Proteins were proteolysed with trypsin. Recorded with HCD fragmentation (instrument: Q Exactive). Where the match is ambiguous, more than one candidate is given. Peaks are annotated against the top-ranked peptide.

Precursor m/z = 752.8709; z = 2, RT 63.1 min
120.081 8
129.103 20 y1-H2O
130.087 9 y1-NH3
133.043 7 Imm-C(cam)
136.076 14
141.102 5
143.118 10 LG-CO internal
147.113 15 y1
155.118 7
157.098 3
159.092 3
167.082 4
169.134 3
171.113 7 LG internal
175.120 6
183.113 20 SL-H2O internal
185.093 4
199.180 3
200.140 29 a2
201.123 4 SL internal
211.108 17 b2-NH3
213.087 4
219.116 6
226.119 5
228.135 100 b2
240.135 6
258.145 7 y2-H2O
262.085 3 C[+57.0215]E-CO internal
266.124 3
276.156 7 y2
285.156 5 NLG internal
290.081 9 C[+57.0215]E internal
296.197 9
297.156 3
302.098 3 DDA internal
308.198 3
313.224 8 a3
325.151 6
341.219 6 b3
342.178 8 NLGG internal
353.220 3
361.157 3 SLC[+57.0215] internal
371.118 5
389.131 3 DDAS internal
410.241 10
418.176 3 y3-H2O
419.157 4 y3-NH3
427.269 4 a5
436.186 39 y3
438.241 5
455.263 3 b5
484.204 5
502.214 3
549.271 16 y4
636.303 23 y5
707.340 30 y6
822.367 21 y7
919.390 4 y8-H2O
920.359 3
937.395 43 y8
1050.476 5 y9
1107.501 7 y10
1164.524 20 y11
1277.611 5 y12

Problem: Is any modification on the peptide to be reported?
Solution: Yes, the peptide is modified: carbamidomethylation on C12.

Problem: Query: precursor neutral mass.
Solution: 1503.727 Da, i.e. (m/z − 1.00728) × 2.

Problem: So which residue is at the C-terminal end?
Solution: Lysine [K].

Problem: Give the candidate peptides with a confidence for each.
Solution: INLGGIDDASLC[+57.0215]EK
Reliability: 99%

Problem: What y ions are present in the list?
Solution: y1, y2, y3, y4, y5, y6, y7, y8, y9, y10, y11 and y12.

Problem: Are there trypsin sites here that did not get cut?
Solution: Count: 0.